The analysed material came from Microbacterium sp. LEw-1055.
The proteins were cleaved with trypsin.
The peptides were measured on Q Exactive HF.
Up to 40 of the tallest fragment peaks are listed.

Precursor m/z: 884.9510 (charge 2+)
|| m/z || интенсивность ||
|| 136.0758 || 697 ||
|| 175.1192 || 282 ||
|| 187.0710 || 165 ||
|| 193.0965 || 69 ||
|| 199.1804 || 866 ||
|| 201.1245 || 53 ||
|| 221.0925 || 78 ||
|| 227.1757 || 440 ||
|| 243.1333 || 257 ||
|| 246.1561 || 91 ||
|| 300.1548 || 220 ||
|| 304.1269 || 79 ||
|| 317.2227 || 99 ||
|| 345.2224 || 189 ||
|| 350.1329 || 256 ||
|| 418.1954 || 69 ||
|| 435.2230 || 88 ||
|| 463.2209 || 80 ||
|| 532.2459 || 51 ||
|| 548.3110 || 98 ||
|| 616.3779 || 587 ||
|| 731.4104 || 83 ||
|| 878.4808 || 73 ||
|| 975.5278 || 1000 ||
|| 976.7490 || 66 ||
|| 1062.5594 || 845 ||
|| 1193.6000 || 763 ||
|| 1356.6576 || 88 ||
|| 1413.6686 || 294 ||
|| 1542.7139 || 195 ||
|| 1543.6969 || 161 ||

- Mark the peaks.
  975.53 y9; 199.18 a2; 1062.56 y10; 1193.60 y11; 136.08 immonium Y; 616.38 y6; 227.18 b2; 175.12 y1; 243.13 LE internal; 350.13 EGY internal; 300.15 LEG internal; 345.22 y3; 187.07 EG internal; 246.16 y2; 1356.66 y12; 731.41 y7; 463.22 LEGY internal; 221.09 GY internal; 878.48 y8; 193.10 GY-CO internal; 201.12 TV internal

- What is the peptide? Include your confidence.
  {"ILEGYMSPFDATVVAR": "99%"}

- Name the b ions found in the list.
  b2.

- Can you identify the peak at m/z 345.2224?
  It is y3 at m/z 345.2224: the last 3 residues (VAR), charge 1+.